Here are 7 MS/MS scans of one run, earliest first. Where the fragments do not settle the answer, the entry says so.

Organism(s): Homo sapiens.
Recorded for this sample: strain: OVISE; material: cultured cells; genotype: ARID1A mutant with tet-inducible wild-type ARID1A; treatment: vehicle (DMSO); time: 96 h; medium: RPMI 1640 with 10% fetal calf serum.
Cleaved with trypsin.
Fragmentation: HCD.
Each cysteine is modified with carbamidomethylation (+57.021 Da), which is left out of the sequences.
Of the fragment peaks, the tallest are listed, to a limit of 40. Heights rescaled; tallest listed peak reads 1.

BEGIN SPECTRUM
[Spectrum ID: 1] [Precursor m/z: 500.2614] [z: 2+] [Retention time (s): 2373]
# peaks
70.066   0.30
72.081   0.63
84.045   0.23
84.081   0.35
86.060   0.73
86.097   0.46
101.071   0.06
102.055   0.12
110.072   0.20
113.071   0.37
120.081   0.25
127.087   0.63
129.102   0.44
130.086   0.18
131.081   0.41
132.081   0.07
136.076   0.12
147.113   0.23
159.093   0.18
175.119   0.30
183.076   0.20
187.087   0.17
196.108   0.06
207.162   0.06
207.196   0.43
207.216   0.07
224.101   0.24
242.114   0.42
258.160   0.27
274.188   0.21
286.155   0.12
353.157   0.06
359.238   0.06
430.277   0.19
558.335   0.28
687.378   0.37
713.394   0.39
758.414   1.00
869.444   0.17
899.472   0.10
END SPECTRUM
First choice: [Acetyl]-AQAEQAALR (confident)
Mods: acetylation on the N-terminus | Monoisotopic mass: 998.5145 Da | Precursor error: -6.3 ppm
What each peak is: 84.045 -> imm E-H2O; 86.060 -> a1; 86.097 -> imm L/I; 101.071 -> imm Q; 102.055 -> imm E; 175.119 -> y1; 224.101 -> b2-H2O; 242.114 -> b2; 359.238 -> y3; 430.277 -> y4; 558.335 -> y5; 687.378 -> y6; 758.414 -> y7; 869.444 -> y8-NH3

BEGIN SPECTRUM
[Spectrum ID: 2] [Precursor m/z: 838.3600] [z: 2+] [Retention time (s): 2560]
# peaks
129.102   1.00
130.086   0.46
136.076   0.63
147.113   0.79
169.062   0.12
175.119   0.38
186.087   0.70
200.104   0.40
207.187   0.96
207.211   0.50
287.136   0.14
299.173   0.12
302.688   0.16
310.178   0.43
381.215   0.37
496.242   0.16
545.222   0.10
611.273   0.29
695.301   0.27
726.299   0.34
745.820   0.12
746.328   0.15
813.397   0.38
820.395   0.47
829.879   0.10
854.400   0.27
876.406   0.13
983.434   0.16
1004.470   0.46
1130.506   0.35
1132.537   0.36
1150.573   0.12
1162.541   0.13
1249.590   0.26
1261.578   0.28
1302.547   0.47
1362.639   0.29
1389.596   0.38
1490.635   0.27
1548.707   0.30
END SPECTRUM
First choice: ANTSGDFEKDDDAYK (confident)
Mods: none | Monoisotopic mass: 1674.7009 Da | Precursor error: +2.7 ppm
What each peak is: 129.102 -> y1-H2O; 130.086 -> y1-NH3; 136.076 -> imm Y; 147.113 -> y1; 169.062 -> b2-NH3; 186.087 -> b2; 287.136 -> b3; 310.178 -> y2; 381.215 -> y3; 496.242 -> y4; 611.273 -> y5; 695.301 -> y12++; 726.299 -> y6; 745.820 -> y13++; 746.328 -> y13++ 13C; 854.400 -> y7; 983.434 -> y8; 1130.506 -> y9; 1302.547 -> y11; 1389.596 -> y12; 1490.635 -> y13

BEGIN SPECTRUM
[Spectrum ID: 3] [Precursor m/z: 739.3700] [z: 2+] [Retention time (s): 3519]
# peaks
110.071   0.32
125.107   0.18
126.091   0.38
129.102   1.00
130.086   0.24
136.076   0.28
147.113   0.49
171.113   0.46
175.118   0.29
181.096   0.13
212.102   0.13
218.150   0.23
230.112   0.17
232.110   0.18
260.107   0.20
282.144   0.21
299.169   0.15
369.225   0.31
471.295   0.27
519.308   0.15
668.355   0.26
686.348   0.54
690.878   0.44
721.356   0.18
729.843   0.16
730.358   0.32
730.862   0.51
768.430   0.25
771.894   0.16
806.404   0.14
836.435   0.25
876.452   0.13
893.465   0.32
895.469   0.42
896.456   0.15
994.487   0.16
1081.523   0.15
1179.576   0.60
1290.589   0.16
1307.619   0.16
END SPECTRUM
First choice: [Acetyl]-KQSTDEEVTSLAK (confident)
Mods: acetylation on the N-terminus | Monoisotopic mass: 1476.7308 Da | Precursor error: -3.6 ppm
What each peak is: 129.102 -> y1-H2O; 130.086 -> y1-NH3; 147.113 -> y1; 171.113 -> b1; 218.150 -> y2; 282.144 -> b2-NH3; 299.169 -> b2; 519.308 -> y5; 730.358 -> precursor-H2O++; 730.862 -> precursor-NH3++; 876.452 -> y8; 1179.576 -> y11; 1290.589 -> y12-NH3; 1307.619 -> y12

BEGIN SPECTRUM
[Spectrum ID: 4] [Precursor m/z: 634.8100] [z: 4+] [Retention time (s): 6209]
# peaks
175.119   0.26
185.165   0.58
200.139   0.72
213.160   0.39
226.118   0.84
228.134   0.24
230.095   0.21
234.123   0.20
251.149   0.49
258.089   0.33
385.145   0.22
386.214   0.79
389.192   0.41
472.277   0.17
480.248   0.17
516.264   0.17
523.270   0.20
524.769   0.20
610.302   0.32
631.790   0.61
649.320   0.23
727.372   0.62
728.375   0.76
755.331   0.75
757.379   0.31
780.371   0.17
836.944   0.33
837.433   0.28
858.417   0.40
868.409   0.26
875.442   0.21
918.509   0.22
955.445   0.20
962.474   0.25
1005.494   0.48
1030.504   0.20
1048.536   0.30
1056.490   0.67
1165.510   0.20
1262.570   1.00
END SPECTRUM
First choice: LHNFHQLSAPQPCFTFSHPNR picked at isotope +1 (probable)
Mods: only the fixed ones | Monoisotopic mass: 2534.2026 Da
What each peak is: 175.119 -> y1; 226.118 -> int(PQ); 230.095 -> int(PC-CO); 251.149 -> b2; 258.089 -> int(PC); 386.214 -> y3; 389.192 -> b6++; 480.248 -> b8-H2O++; 523.270 -> y4; 524.769 -> b9++; 610.302 -> y5; 631.790 -> y10++; 649.320 -> b5; 757.379 -> y6; 858.417 -> y7; 1005.494 -> y8; 1048.536 -> b9; 1165.510 -> y9; 1262.570 -> y10

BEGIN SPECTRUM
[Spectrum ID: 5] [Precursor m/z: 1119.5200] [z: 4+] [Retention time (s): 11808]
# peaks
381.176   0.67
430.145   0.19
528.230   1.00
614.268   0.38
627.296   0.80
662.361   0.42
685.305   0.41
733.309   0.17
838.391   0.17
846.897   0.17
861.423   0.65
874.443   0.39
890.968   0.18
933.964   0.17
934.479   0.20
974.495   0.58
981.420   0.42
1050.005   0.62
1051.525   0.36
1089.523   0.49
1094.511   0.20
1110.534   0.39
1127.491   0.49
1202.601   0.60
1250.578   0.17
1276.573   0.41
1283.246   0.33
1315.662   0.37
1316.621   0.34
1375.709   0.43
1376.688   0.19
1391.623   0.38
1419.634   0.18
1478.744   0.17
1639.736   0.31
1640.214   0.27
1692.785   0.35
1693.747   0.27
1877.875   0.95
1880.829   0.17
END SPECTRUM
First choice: DPSVEVTQDLIDESEEERFEEMPETSHLIDLPTCELNK picked at isotope +1 (possible)
What each peak is: 381.176 -> b4-H2O; 528.230 -> b5; 627.296 -> b6; 838.391 -> b8-H2O; 861.423 -> y7; 933.964 -> y16++; 974.495 -> y8; 1089.523 -> y9; 1202.601 -> y10; 1283.246 -> y32+++; 1639.736 -> b15-H2O

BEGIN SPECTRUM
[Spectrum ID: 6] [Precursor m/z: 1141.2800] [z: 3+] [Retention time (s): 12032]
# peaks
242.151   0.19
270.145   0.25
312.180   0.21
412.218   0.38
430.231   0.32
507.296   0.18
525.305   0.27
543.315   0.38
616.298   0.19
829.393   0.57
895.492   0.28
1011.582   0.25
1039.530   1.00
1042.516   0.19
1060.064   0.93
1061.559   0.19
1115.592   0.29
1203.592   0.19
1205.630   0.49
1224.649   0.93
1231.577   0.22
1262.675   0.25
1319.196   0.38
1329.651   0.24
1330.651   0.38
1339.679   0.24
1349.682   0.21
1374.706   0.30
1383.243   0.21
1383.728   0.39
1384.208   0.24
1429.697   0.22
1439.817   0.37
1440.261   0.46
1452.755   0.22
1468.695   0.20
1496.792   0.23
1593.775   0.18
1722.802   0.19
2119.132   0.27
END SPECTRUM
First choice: STVAALLQ[Deamidated]NLYQPTGGQLLLDGKPLPQYEHR (possible) / STVAALLQNLYQPTGGQLLLDGKPLPQYEHR picked at isotope +1 (unlikely)
Either deamidation, or the instrument picked a heavier isotope.
What each peak is for the first candidate: 242.151 -> int(QL); 270.145 -> b3-H2O; 312.180 -> y2; 412.218 -> b5-H2O; 430.231 -> b5; 525.305 -> b6-H2O; 543.315 -> b6; 829.393 -> y6; 895.492 -> y15-NH3++; 1039.530 -> y8; 1060.064 -> y19++; 1115.592 -> y20-NH3++; 1205.630 -> y21++; 1224.649 -> y10; 1319.196 -> y23++; 1339.679 -> y11; 1374.706 -> y24-H2O++; 1383.728 -> y24++; 1440.261 -> y25++; 1452.755 -> y12; 1496.792 -> y26++; 2119.132 -> y19

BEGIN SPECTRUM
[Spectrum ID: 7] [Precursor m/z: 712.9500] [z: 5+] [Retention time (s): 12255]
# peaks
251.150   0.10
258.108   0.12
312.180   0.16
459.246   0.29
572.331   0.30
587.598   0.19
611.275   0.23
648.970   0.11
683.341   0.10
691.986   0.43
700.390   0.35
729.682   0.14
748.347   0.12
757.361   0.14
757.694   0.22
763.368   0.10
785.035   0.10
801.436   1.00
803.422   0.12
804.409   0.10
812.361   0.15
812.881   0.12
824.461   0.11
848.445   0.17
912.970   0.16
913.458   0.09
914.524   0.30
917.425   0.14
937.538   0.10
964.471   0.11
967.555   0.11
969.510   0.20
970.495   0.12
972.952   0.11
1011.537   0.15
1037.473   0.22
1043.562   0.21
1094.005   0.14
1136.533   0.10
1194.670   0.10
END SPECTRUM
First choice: HLNRPTLDDSSEEEHAIEITTQ[Deamidated]EITQLFHR (likely) / HLNRPTLDDSSEEEHAIEITTQEITQLFHR picked at isotope +1 (unlikely)
Either deamidation, or the instrument picked a heavier isotope.
What each peak is for the first candidate: 251.150 -> b2; 312.180 -> y2; 459.246 -> y3; 572.331 -> y4; 587.598 -> b15+++; 611.275 -> b16+++; 648.970 -> b17+++; 691.986 -> b18+++; 700.390 -> y5; 729.682 -> b19+++; 763.368 -> b20+++; 801.436 -> y6; 812.361 -> b14++; 914.524 -> y7; 969.510 -> y16++; 972.952 -> b17++; 1037.473 -> b18++; 1043.562 -> y8; 1094.005 -> b19++